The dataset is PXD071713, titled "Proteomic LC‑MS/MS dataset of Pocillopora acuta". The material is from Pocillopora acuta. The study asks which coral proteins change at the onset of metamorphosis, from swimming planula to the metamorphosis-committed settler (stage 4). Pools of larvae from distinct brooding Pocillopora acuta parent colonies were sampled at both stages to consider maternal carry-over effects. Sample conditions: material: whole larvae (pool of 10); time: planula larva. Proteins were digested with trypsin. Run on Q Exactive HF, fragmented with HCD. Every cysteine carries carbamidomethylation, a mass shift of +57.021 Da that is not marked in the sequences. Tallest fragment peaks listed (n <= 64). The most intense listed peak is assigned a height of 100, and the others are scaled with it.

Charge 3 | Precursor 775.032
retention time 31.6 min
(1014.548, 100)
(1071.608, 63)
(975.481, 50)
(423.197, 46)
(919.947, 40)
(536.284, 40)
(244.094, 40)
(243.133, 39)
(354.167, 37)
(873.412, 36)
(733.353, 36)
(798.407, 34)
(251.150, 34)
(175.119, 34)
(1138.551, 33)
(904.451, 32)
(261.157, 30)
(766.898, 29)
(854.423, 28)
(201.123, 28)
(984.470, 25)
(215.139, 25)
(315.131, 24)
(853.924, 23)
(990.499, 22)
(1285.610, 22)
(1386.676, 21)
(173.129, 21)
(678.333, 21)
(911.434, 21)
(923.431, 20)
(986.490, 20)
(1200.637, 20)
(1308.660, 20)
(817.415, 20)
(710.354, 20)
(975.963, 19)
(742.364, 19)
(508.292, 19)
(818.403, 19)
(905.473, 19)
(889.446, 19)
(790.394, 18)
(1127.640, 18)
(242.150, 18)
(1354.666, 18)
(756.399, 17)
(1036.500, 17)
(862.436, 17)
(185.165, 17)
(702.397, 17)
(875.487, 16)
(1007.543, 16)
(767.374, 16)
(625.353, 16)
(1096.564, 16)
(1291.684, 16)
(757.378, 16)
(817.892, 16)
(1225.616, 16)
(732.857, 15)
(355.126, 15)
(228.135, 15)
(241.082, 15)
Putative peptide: AGADVM(ox)QTFTFYASDDKLGNR [0.90]
Monoisotopic mass: 2322.0587 Da; Bond coverage: 11 of 20; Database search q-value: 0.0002; Protein: Hcy-binding domain-containing protein (pdam_00017049, A0A3M6TR29); Protein positions: 60-80; Neutral mass: 2322.074 Da; Residues whose order the peaks leave open: A1-D4, V5-Q7, D16-N20
Ion assignments:
175.119  y1
315.131  b4
702.397  y6
767.374  y13^2+
817.415  y7
817.892  y14^2+
873.412  y15-17^2+
904.451  y8
975.481  y9
1138.551  y10
1285.610  y11
1386.676  y12